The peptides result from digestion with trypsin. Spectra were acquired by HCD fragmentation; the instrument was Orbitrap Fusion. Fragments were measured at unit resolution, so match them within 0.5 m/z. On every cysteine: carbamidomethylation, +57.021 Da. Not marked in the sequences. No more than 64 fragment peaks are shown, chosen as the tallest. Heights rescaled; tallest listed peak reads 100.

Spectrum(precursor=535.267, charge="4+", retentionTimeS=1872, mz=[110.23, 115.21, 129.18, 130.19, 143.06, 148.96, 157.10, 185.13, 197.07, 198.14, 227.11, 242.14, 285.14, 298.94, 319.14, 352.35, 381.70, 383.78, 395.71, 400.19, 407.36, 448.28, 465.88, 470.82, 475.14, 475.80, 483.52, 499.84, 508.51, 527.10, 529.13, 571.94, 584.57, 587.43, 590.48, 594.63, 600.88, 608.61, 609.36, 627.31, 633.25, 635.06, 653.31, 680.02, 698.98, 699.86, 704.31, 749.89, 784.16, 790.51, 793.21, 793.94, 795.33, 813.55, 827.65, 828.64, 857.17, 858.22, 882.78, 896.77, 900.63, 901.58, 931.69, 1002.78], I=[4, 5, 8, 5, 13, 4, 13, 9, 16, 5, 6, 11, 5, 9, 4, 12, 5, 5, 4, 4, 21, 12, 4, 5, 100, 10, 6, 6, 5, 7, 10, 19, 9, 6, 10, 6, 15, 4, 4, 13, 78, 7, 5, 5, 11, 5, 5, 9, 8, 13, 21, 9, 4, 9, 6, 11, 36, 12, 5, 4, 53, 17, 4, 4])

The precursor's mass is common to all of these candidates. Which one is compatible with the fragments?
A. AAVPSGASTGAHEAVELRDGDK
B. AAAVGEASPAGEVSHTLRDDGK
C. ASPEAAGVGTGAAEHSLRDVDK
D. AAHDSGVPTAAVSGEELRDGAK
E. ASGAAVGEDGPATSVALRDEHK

Option: A; peptide: AAVPSGASTGAHEAVELRDGDK. The b and y ions that match come to 21 for A, 8 for B, 5 for C, 3 for D and 3 for E.

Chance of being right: 0.99
Fragment ions: 110.23 imm H | 115.21 a2 | 129.18 y1-H2O | 143.06 b2 | 242.14 b3 | 319.14 y3 | 352.35 y6(2+) | 529.13 y15(3+) | 571.94 y17(3+) | 590.48 y5 | 600.88 y18(3+) | 633.25 y19(3+) | 635.06 y11(2+) | 698.98 y13(2+) | 793.21 y15(2+) | 828.64 y16(2+) | 857.17 y17(2+) | 900.63 y18(2+)